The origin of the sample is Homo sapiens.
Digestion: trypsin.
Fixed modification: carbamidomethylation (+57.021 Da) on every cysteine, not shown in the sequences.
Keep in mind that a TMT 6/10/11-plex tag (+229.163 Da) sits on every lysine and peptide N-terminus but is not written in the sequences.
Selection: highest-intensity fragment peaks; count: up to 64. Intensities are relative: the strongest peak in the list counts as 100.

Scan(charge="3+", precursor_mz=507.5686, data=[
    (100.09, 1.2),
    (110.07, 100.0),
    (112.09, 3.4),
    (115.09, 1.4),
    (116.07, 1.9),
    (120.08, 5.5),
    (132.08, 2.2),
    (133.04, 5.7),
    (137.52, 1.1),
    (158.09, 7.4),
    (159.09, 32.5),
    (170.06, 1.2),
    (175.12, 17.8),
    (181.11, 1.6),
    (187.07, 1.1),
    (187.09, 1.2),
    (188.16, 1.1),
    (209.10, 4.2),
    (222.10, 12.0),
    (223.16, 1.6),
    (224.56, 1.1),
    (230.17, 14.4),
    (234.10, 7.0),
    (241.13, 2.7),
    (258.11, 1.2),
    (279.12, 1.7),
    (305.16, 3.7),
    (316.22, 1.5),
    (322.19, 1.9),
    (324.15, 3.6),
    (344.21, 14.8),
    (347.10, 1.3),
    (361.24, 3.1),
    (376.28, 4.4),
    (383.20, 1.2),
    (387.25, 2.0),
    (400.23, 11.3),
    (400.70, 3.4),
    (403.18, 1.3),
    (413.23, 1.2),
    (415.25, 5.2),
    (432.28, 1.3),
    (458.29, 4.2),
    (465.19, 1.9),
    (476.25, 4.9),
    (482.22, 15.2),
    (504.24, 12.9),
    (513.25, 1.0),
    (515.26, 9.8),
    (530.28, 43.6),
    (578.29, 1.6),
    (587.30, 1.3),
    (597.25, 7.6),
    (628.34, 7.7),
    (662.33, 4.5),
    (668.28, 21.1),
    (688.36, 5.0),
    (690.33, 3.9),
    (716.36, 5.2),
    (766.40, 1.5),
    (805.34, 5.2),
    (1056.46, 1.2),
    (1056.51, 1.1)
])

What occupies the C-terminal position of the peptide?
That is arginine (R).

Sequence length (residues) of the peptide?
It has 10 residues.

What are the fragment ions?
110.07 -> immonium H | 530.28 -> b3 | 159.09 -> immonium W | 668.28 -> y5 | 175.12 -> y1 | 482.22 -> y3 | 344.21 -> b1 | 230.17 -> tag ion | 597.25 -> y4 | 158.09 -> y1-NH3 | 133.04 -> immonium C(cam) | 120.08 -> immonium F | 716.36 -> b4 | 415.25 -> b2 | 805.34 -> y6 | 688.36 -> a4 | 209.10 -> internal HA | 305.16 -> y2-NH3 | 324.15 -> internal WH | 112.09 -> immonium R-NH3 | 387.25 -> a2 | 465.19 -> y3-NH3 | 322.19 -> y2 | 181.11 -> internal HA-CO | 316.22 -> a1 | 347.10 -> internal ADC | 403.18 -> y6^2 | 187.07 -> internal AD | 513.25 -> b3-NH3

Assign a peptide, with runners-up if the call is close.
NADWHADCFR
Reliability: 99%
Other possibilities: n/a

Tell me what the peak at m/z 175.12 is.
m/z 175.12 = y1; the last residue (R), charge 1+.

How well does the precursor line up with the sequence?
Compared with the calculated m/z (507.5683), the error amounts to +0.7 ppm.

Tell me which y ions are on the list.
y1, y2, y3, y4, y5 and y6.